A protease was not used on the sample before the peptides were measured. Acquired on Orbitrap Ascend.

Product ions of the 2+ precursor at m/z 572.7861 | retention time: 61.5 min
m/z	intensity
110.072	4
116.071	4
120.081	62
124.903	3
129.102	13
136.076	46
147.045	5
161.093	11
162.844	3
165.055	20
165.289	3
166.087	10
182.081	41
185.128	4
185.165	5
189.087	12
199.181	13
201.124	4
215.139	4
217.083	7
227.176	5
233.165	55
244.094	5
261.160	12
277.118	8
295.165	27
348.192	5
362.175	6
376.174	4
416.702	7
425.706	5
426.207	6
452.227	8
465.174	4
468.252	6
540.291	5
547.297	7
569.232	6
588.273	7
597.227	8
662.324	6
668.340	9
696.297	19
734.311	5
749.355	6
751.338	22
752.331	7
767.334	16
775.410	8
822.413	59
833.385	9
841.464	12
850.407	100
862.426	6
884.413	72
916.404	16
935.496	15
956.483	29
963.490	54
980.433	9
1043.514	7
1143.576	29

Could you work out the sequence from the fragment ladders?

Given a precursor m/z of 572.7861 and a charge of 2+, the neutral mass equals 1143.558 Da.

Series: y; read from: C-terminus; start: water plus a proton (19.018):
y1 182.081: +163.063 = Y
y2 295.165: +113.084 = L/I
y ion 841.464: +546.299 = a gap, left open
y ion 956.483: +115.019 = D
y ion 1043.514: +87.031 = S
The whole peptide (MH+) lies 101.05 above the last y ion, matching T

Beginning at a proton (1.007), read the b ions from the N-terminus:
b2 189.087: +188.080 = a mass that would fit G + M, or S + T
b ion 588.273: +399.186 = a gap, left open
b ion 751.338: +163.065 = Y
b ion 850.407: +99.069 = V
b ion 963.490: +113.083 = L/I
MH+ - H2O - last b ion: 163.06 = Y

Joining the ladders at b 588.273 and y 841.464: 284.16 = a mass that would fit Q + R

Partial sequence: TSD[284.16]YVLY. Mass does not tell L from I, so L stands for either.

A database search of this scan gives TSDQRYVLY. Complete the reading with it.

284.16: QR, 284.160 by calculation
The whole peptide comes to 1143.556 Da, against 1143.558 measured.

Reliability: almost certain, 99%
Fragment ions:
136.076  Y immonium
161.093  a2
182.081  y1
189.087  b2
244.094  internal-DQ
295.165  y2
376.174  b6²⁺
416.702  b7-H2O²⁺
425.706  b7²⁺
547.297  internal-QRYV
588.273  b5
734.311  b6-NH3
751.338  b6
822.413  a7
833.385  b7-NH3
841.464  y6
850.407  b7
935.496  a8
956.483  y7
963.490  b8
1043.514  y8